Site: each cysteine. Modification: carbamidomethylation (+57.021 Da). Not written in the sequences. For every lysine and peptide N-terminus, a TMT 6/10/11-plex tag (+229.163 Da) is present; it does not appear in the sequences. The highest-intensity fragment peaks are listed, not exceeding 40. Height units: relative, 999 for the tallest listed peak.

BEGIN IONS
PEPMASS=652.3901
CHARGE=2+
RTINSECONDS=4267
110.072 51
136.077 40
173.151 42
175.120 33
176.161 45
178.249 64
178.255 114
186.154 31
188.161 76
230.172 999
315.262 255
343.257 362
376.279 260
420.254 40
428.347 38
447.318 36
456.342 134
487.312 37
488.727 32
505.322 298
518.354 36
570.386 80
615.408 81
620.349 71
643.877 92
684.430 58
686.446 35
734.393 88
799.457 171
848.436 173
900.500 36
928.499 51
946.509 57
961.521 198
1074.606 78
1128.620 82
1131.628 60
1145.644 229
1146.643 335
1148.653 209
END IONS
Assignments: 376.279 y1 +K | 505.322 y2 +E | 620.349 y3 +D | 734.393 y4 +N | 848.436 y5 +N | 961.521 y6 +L | 343.257 b1 +L | 456.342 b2 +L | 570.386 b3 +N | 684.430 b4 +N | 799.457 b5 +D | 928.499 b6 +E | 487.312 y2-H2O | 315.262 a1 | 428.347 a2 | 900.500 a6 | 643.877 parent-NH3++ | 230.172 intact tag
First choice: LLNNDEK - very strong
Modifications: only the fixed ones
Formula: C51[13C]8H100N12[15N]2O18
Monoisotopic mass: 1302.7549 Da
Bonds covered: 6 of 6
Protein's organism: Desulfitobacterium hafniense

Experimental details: Taxon: Desulfitobacterium hafniense DCB-2. The sample: strain: DCB-2; material: cells; extract: OFF-Gel peptide fraction; fraction: 02. Protein digestion was performed with trypsin. Spectra were acquired by HCD fragmentation; the instrument was Orbitrap Fusion Lumos.